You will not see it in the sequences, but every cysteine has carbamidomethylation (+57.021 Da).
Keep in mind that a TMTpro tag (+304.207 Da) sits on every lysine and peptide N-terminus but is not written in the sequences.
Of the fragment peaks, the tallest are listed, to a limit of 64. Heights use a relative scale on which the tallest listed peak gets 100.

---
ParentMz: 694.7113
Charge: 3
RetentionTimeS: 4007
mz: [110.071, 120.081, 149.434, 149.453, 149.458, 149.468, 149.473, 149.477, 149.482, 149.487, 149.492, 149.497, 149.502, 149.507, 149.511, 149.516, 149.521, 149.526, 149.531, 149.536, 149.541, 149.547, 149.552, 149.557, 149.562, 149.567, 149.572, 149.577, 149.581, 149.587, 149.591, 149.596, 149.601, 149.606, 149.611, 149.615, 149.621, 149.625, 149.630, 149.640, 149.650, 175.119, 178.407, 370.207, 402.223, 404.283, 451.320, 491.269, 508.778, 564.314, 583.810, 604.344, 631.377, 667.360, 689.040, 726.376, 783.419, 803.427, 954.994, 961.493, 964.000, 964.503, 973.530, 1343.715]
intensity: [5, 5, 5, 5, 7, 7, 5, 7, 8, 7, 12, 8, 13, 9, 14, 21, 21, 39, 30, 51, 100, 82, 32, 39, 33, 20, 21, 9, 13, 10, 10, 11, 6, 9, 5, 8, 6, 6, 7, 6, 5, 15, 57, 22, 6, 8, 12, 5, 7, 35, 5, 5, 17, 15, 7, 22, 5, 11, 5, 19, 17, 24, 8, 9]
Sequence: RYDLEQGLGDLLTER
Confidence: 90%
Modified residues: only the fixed ones
Chemical formula: C84[13C]7H149N23[15N]2O30
Monoisotopic mass: 2081.1078 Da
Backbone bonds with an ion: 7 of 14
Taxon: Homo sapiens
Peak identities: y1 at 175.119 | y5 at 631.377 | y7 at 803.427 | y9 at 973.530 | y12 at 1343.715 | b3 2+ at 370.207 | b5 2+ at 491.269 | b7 2+ at 583.810 | b10 2+ at 726.376 | b5-NH3 at 964.503 | parent-NH3 3+ at 689.040

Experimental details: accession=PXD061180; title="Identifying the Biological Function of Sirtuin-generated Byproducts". Sample species: Homo sapiens. Sample conditions: strain: HCT116; material: cell lysate; extract: soluble fraction after 48-58 °C heat gradient; multiplexed treatments: water control, O-acetyl-ADP-ribose, ADP-ribose, nicotinamide, NAD, AMP (1 mM each). The protein sample was treated with trypsin for digestion. Mass spectrometer: Orbitrap Fusion Lumos. Fragmentation method: HCD.